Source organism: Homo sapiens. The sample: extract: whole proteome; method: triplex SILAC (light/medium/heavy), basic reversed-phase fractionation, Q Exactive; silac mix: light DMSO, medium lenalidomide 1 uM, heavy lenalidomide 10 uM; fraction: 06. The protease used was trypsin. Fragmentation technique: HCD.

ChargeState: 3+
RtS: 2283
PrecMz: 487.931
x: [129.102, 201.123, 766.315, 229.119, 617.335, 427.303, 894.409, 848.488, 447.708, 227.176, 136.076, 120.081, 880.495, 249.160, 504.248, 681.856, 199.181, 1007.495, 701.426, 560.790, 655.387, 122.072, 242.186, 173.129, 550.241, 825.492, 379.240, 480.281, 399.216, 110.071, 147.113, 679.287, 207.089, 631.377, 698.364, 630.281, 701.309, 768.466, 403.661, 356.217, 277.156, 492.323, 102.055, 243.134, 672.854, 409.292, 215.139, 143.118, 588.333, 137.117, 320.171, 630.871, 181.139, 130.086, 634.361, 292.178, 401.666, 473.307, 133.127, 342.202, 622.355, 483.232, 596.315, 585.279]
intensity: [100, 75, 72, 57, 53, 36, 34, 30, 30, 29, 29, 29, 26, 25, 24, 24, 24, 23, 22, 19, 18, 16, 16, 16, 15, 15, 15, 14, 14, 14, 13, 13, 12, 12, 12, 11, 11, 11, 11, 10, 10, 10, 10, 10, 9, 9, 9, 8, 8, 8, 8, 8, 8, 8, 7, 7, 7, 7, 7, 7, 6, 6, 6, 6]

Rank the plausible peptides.
1. VELLLKSESQC(+57.02)R | 99%

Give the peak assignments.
{"102.055": "Imm-E", "201.123": "a(2)", "229.119": "b(2)", "342.202": "b(3)", "356.217": "int. ELL", "447.708": "y(7)^2", "504.248": "y(8)^2", "550.241": "y(4)", "560.790": "y(9)^2", "617.335": "y(10)^2", "672.854": "y(11)-H2O^2", "679.287": "y(5)", "681.856": "y(11)^2", "766.315": "y(6)", "894.409": "y(7)", "1007.495": "y(8)"}